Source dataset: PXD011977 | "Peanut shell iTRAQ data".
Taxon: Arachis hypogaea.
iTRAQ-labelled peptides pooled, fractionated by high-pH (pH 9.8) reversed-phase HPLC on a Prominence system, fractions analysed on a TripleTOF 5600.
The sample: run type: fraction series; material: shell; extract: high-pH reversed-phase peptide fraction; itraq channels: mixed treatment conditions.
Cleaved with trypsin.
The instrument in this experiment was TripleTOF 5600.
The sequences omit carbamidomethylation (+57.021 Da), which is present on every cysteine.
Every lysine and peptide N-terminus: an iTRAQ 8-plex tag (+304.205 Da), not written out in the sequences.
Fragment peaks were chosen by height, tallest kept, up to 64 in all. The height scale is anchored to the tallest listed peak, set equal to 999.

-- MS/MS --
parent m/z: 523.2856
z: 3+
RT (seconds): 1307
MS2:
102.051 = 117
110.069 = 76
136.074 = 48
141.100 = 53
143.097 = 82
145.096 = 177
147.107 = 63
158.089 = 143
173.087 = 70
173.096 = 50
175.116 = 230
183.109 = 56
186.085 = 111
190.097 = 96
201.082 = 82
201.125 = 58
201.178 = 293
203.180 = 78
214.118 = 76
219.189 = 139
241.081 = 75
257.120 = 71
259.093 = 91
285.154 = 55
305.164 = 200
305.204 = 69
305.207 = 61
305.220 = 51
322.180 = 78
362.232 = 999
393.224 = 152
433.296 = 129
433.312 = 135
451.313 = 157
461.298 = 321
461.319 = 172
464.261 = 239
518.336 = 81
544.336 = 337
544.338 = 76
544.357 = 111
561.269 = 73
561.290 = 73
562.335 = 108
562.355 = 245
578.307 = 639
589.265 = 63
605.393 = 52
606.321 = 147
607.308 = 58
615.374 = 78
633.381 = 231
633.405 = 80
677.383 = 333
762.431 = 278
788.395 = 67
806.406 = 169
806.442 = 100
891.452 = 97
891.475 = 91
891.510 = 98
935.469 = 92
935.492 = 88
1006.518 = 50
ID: GVTAEEVNAAFR
Est. probability: 99%
Other possibilities: -
Modified residues: only the fixed ones; Formula: C61[13C]7H110N19[15N]O22; Precursor error: +2.6 ppm; Backbone bonds with an ion: 10 of 11; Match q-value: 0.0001; Observed mass: 1566.835 Da; Residues whose order the peaks leave open: A10-F11
Peaks accounted for: 175.116 y1+, 186.085 int. NA, 201.125 int. VT, 214.118 int. VN, 241.081 int. EE-H2O, 259.093 int. EE, 285.154 int. VNA, 305.164 y2-NH3+, 362.232 b1+, 393.224 y3+, 433.312 a2+, 461.298 b2+, 464.261 y4+, 544.338 b3-H2O+, 561.269 y5-NH3+, 562.355 b3+, 578.307 y5+, 605.393 a4+, 615.374 b4-H2O+, 633.381 b4+, 677.383 y6+, 762.431 b5+, 788.395 y7-H2O+, 806.406 y7+, 891.475 b6+, 935.469 y8+